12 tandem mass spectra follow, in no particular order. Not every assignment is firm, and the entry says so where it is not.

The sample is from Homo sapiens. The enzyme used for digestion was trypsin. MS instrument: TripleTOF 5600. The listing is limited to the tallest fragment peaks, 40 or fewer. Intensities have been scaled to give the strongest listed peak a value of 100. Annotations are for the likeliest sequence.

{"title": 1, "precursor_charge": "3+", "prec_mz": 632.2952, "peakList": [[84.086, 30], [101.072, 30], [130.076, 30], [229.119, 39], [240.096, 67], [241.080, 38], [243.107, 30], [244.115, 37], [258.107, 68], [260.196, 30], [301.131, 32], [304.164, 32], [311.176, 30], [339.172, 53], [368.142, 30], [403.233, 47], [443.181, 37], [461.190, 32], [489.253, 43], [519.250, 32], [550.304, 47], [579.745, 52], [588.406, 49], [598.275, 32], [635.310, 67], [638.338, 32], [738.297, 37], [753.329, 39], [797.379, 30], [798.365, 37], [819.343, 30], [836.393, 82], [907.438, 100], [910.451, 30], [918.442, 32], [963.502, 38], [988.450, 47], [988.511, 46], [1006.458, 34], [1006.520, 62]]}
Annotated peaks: none made
Possible identities: unidentified

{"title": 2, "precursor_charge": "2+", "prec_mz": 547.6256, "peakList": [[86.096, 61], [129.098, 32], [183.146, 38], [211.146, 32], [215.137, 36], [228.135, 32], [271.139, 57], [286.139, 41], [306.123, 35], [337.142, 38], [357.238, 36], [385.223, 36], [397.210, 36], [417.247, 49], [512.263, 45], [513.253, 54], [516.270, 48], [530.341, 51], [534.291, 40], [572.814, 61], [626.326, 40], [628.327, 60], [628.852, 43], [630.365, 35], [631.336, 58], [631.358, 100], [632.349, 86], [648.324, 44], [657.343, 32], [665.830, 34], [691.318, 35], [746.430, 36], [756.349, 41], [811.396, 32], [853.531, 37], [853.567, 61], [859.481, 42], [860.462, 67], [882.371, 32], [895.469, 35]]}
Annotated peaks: none made
Possible identities: unassigned

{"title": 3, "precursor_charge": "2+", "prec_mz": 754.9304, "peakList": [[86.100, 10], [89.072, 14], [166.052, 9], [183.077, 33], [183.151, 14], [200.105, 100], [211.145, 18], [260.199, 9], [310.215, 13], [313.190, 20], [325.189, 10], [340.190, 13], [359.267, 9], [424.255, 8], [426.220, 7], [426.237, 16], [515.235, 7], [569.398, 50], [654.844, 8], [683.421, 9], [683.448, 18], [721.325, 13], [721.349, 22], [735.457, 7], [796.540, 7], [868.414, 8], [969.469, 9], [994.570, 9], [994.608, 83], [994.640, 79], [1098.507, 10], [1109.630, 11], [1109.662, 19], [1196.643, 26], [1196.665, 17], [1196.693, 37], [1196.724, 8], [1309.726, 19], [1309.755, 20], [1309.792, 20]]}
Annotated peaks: none made
Possible identities: no reliable match

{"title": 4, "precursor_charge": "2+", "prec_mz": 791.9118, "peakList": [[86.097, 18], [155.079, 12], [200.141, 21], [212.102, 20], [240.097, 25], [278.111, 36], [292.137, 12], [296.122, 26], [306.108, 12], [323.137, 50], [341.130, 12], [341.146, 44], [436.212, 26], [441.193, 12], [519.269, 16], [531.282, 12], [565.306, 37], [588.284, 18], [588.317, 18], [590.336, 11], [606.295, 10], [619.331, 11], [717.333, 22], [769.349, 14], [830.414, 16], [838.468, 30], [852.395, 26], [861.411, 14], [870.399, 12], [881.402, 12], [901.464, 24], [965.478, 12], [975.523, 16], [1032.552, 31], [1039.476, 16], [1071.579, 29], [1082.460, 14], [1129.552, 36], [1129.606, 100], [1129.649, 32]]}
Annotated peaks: none made
Possible identities: unassigned

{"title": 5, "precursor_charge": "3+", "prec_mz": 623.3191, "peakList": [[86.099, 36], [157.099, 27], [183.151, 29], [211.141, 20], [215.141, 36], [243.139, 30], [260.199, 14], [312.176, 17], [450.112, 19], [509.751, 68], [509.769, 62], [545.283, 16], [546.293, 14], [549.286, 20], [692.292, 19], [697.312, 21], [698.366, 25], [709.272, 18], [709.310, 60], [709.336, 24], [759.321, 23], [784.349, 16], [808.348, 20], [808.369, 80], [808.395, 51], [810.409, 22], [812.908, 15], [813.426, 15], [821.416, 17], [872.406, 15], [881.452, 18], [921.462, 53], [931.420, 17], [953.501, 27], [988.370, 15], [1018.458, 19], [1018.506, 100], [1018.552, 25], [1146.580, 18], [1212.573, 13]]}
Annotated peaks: none made
Possible identities: no confident match

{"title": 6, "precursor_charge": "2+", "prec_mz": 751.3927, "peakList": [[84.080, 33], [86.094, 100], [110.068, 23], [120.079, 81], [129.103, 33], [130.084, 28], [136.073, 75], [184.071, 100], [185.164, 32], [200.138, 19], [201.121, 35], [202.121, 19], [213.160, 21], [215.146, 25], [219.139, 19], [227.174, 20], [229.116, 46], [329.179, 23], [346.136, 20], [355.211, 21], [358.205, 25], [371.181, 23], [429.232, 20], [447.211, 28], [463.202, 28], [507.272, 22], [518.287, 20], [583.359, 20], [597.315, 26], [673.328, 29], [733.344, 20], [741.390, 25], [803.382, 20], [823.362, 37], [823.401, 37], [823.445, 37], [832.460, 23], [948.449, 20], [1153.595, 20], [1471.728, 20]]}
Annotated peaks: none made
Possible identities: unassigned

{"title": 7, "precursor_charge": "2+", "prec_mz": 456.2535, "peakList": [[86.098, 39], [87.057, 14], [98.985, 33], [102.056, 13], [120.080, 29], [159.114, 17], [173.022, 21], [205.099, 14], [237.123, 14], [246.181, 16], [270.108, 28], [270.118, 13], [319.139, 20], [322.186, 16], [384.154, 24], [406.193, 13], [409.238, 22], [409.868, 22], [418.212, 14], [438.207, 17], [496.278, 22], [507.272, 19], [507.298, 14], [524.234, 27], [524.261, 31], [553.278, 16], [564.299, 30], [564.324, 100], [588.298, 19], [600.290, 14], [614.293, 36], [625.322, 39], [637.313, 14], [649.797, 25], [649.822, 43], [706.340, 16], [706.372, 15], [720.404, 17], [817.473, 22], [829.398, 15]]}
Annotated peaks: none made
Possible identities: no reliable match

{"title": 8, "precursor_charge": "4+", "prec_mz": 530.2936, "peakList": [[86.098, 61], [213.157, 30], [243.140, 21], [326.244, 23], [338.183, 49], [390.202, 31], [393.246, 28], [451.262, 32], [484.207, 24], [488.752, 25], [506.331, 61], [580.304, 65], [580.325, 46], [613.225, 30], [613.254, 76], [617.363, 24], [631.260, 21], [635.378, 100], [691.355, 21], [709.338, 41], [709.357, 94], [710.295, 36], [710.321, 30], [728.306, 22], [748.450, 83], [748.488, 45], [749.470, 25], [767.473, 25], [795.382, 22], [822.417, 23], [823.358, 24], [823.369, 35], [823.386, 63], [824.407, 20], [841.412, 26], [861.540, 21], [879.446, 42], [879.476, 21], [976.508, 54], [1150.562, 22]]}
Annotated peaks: none made
Possible identities: no reliable match

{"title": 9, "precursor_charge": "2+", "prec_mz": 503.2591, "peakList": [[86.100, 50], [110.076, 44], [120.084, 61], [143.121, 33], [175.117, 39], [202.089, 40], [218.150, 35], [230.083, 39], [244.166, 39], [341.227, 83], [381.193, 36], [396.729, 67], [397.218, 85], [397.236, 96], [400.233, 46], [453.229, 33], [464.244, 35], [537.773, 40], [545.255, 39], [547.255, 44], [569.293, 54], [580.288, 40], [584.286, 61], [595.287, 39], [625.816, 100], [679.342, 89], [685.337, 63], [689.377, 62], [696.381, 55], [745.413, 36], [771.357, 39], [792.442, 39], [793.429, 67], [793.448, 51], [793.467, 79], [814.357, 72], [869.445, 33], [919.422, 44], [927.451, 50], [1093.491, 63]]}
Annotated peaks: y6-NH3 679.342 | y7++ 397.218 | b8-NH3 814.357 | y7 793.429 | y6 696.381 | y1 175.117
Possible identities:
1. (-17.03)-QTPHSLPSR [long shot]

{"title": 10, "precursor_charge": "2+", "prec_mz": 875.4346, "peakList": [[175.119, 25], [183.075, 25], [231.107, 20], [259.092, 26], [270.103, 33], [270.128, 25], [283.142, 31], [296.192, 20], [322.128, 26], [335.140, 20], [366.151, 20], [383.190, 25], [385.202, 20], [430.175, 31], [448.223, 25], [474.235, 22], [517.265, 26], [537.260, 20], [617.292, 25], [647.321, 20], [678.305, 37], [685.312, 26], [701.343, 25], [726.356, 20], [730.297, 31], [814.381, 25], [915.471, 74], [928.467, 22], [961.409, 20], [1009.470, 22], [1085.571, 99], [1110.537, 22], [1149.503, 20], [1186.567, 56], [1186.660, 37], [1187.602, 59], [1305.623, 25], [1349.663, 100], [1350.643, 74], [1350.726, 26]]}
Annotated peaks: none made
Possible identities: unknown

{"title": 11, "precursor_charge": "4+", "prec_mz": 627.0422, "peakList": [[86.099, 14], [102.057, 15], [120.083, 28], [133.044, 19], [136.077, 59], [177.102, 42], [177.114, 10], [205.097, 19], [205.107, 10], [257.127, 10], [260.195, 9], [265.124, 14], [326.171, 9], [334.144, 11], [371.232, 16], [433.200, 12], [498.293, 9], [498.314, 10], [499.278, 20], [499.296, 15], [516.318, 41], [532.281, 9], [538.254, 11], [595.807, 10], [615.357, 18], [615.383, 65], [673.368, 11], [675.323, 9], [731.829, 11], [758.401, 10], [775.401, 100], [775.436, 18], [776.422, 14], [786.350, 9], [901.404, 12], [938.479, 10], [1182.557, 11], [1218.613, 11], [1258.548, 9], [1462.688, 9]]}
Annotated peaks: none made
Possible identities: none found

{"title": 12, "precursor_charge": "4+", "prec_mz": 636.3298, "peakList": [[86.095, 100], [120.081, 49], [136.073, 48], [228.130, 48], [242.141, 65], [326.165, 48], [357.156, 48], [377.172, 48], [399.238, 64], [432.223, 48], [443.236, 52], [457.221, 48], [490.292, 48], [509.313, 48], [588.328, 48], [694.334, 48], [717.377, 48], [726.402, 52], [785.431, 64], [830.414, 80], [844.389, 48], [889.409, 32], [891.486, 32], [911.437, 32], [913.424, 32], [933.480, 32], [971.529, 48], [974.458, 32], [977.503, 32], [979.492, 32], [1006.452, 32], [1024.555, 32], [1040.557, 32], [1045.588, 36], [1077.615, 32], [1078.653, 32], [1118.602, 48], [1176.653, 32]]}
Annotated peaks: none made
Possible identities: no peptide assigned